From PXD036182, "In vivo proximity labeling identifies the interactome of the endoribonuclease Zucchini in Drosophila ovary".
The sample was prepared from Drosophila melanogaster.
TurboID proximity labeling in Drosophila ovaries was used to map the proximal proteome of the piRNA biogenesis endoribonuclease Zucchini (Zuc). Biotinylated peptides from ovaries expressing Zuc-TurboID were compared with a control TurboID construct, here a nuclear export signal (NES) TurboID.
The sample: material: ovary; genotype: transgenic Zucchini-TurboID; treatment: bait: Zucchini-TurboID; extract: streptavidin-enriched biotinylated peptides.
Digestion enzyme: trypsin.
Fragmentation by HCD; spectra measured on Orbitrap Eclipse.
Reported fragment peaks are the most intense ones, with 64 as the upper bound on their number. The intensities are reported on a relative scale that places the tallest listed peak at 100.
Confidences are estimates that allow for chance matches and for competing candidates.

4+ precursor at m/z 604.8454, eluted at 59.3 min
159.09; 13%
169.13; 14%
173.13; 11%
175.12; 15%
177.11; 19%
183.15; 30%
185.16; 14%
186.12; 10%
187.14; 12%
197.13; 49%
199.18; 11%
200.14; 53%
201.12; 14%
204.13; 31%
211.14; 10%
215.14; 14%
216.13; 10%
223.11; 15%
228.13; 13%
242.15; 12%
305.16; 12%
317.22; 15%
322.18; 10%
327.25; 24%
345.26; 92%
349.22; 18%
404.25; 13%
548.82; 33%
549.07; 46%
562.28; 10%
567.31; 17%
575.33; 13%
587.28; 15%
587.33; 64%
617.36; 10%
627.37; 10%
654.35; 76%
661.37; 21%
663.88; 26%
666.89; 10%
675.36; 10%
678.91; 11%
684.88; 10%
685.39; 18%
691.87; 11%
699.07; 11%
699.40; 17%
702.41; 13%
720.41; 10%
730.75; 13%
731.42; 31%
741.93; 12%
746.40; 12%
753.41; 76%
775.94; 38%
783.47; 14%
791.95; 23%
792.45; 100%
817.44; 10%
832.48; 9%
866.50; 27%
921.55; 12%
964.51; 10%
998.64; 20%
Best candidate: [Gln->pyro-Glu]-QLPITRTKIDWSKIVSYSIGK 99%
Modifications: cyclisation to pyroglutamate on the N-terminus | Formula: C112H182N28O31 | Calculated monoisotopic mass: 2415.3526 Da | Precursor error: -0.0 ppm | Intensity explained: 41% | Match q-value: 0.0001 | From protein: F-actin-capping protein subunit alpha (cpa, Q9W2N0) | Location: 261-281 | Observed mass: 2415.352 Da | Stretches of unproven order: Q1-L2, T5-K8, W11-K13, G20-K21
Marked peaks: 753.41 is y7, 654.35 is y6, 197.13 is a2, 549.07 is y19(4+) iso1, 775.94 is b13(2+), 548.82 is y19(4+), 204.13 is y2, 731.42 is y19(3+), 866.50 is y8, 661.37 is y17(3+), 699.40 is y18(3+) iso1, 567.31 is y5, 317.22 is y3, 404.25 is y4, 159.09 is immonium W, 575.33 is b10(2+), 921.55 is b8, 691.87 is y12(2+), 699.07 is y18(3+), 322.18 is b3, 186.12 is y2-18, 617.36 is b16(3+), 832.48 is b14(2+)